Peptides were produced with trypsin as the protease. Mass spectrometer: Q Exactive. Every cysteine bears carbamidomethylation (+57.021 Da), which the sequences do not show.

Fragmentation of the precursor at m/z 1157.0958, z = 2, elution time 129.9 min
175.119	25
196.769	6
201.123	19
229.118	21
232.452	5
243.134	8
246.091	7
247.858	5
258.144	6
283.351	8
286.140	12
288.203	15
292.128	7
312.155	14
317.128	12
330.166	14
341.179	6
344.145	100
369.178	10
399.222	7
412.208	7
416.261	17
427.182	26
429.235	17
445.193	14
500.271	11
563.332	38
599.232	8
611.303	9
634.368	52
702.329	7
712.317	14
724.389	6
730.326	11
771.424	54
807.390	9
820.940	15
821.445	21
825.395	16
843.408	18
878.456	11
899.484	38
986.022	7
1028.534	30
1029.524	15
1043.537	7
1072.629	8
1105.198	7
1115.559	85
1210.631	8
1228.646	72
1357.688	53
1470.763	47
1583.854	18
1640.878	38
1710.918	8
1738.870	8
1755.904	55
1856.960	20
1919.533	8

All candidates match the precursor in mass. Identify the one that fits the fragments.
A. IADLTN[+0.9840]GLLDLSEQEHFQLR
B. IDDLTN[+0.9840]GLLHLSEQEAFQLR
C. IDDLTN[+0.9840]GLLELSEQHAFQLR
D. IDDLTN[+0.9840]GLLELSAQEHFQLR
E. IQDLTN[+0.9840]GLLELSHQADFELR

C, IDDLTN[+0.9840]GLLELSEQHAFQLR. For the b and y ions, the match counts are 4 for A, 17 for B, 22 for C, 19 for D and 2 for E.

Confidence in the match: 90%
Fragment annotation: 175.119 [y1 +R]; 288.203 [y2 +L]; 416.261 [y3 +Q]; 563.332 [y4 +F]; 634.368 [y5 +A]; 771.424 [y6 +H]; 899.484 [y7 +Q]; 1028.534 [y8 +E]; 1115.559 [y9 +S]; 1228.646 [y10 +L]; 1357.688 [y11 +E]; 1470.763 [y12 +L]; 1583.854 [y13 +L]; 1640.878 [y14 +G]; 820.940 [y14 2+]; 1755.904 [y15 +N[+0.9840]]; 878.456 [y15 2+]; 1856.960 [y16 +T]; 229.118 [b2 +ID]; 344.145 [b3 +D]; 730.326 [b7]; 843.408 [b8 +L]; 1210.631 [y10-H2O]; 1738.870 [y15-NH3]; 712.317 [b7-H2O]; 825.395 [b8-H2O]; 201.123 [a2]; 702.329 [a7]; 243.134 [LE internal]; 286.140 [N[+0.9840]GL internal]; 312.155 [DLT-H2O internal]; 330.166 [DLT internal]; 399.222 [N[+0.9840]GLL internal]; 445.193 [DDLT internal]; 821.445 [y14 2+ M+1]